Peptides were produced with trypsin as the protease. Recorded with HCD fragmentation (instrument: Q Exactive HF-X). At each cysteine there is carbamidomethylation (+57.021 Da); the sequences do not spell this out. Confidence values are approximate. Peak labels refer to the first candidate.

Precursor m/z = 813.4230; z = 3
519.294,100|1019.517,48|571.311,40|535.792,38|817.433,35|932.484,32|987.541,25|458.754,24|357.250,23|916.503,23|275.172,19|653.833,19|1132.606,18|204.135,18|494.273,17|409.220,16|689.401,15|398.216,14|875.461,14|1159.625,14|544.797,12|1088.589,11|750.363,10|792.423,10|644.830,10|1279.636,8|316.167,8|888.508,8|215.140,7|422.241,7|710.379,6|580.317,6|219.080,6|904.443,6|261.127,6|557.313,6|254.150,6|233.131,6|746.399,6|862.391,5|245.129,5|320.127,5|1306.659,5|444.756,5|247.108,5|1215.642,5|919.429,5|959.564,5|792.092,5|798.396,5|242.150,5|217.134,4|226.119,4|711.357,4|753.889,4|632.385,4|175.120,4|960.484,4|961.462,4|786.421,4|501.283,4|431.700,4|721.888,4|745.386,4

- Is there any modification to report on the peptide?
  Yes. Mods: oxidation on M14.

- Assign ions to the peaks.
  204.135: y2, 217.134: internal PF-CO, 219.080: internal AM[+15.9949], 226.119: internal PGA, 233.131: internal M[+15.9949]L-CO, 242.150: internal AVA, 245.129: internal PF, 261.127: internal M[+15.9949]L, 275.172: y3, 316.167: internal PFA, 320.127: internal TAM[+15.9949], 398.216: b4, 409.220: b9++, 422.241: y4, 458.754: b10++, 494.273: b11++, 519.294: y5, 535.792: b12-H2O++, 544.797: b12++, 571.311: b13-H2O++, 580.317: b13++, 644.830: b14-H2O++, 653.833: b14++, 689.401: y7, 710.379: b15++, 746.399: b8, 753.889: b16++, 792.092: precursor-CH4SO+++, 792.423: precursor-CH4SO+++ isotope, 817.433: b9, 875.461: y9, 888.508: a10, 916.503: b10, 932.484: y10, 960.484: b21++, 987.541: b11, 1019.517: y11, 1088.589: b12, 1132.606: y12, 1159.625: b13, 1215.642: y13-CH4SO, 1279.636: y13, 1306.659: b14

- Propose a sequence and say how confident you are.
  SGPRPPPGAVATAM[+15.9949]LSGGEGLPFAGK
Assignment confidence: very high, 99%

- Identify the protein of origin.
  SH3 domain-containing protein (Esi_0058_0097, D7G4U8), residues 58 to 83.

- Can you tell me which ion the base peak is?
  The peak at m/z 519.294 is the ion y5, which here means the last 5 residues (PFAGK), charge 1+.

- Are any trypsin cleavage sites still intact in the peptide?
  No.